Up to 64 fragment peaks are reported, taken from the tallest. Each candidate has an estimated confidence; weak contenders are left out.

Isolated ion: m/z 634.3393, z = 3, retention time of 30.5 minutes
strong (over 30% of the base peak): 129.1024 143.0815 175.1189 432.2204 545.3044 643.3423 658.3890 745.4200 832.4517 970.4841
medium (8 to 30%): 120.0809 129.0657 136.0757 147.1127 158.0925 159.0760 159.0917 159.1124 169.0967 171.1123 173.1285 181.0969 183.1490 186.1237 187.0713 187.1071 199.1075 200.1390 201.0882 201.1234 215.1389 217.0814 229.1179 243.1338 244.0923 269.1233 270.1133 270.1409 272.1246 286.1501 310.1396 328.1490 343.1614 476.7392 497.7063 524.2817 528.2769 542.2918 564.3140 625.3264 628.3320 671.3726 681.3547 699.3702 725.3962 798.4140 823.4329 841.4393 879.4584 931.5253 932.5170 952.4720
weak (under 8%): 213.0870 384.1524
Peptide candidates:
1) AAEAKATPTEVSSILEQR, probability 99%
Modified residues: none | Molecular formula: C80H137N23O30 | Calculated mass: 1899.9902 Da | Precursor error: +3.1 ppm | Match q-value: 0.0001 | From protein: ATP synthase subunit alpha (AA0117_g3274, A0A177D9W8) | Position in protein: 38-55 | Precursor neutral mass: 1899.996 Da | Specificity: one end was not made by the enzyme | Order taken from the database: K5-A6, P8-T9, E16-Q17
Explained peaks:
* 832.4517 = y7
* 545.3044 = y4
* 745.4200 = y6
* 432.2204 = y3
* 175.1189 = y1
* 970.4841 = b10
* 658.3890 = y5
* 643.3423 = b7
* 143.0815 = b2
* 286.1501 = y2-NH3
* 201.1234 = int SI
* 272.1246 = b3
* 823.4329 = b9-H2O
* 173.1285 = int SI-CO
* 215.1389 = int LE-CO
* 931.5253 = y8
* 200.1390 = int AK
* 181.0969 = int TP-H2O
* 199.1075 = int TP
* 542.2918 = b6
* 952.4720 = b10-H2O
* 243.1338 = int LE
* 229.1179 = int EV
* 159.1124 = int VS-CO
* 628.3320 = prec-H2O(3+)
* 524.2817 = b6-H2O
* 476.7392 = b10-H2O(2+)
* 343.1614 = b4
* 187.1071 = int VS
* 841.4393 = b9
* 328.1490 = int PTE
* 201.0882 = int AE
* 158.0925 = y1-NH3
* 171.1123 = int TP-CO
* 310.1396 = int PTE-H2O
* 528.2769 = y4-NH3
* 169.0967 = int VS-H2O
* 625.3264 = b7-H2O

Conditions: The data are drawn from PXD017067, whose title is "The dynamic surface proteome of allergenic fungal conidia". Sample details: organism: Alternaria alternata; material: resting conidia. Proteolysis: trypsin. The instrument in this experiment was Q Exactive.